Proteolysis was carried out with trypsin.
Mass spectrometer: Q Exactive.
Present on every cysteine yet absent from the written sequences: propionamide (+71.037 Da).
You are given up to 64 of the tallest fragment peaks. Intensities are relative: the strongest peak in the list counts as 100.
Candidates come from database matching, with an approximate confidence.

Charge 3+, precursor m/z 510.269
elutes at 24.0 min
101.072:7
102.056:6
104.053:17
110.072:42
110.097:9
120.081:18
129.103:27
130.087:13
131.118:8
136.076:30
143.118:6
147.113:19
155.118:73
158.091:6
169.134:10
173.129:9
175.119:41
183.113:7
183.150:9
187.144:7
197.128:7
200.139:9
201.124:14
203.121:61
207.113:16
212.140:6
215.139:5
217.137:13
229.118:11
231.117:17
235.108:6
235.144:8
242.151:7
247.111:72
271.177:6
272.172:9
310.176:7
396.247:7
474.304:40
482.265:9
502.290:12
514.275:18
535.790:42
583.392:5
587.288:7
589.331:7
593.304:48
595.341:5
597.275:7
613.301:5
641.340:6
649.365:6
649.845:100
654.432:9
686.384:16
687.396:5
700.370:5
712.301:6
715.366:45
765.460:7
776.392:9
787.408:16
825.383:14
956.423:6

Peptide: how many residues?
A total of 13 residues.

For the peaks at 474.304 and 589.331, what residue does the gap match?
The residue matching the gap of 115.027 is asparagine (N) with deamidation, residue mass 115.027.

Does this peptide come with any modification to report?
Yes, record deamidation on N9.

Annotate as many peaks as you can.
y(11)++ 649.85 | a(2)+ 203.12 | y(10)++ 593.30 | y(12)++ 715.37 | y(9)++ 535.79 | y(1)+ 175.12 | y(4)+ 474.30 | b(2)+ 231.12 | immonium M 104.05 | y(6)+ 686.38 | int ID-CO 201.12 | int ID 229.12 | y(5)+ 589.33 | y(2)-NH3+ 271.18 | y(1)-NH3+ 158.09

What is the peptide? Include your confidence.
VMIDNNRPN[+0.9840]SVLR (99%)

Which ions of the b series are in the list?
b2.

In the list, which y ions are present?
y1, y4, y5, y6, y9, y10, y11 and y12.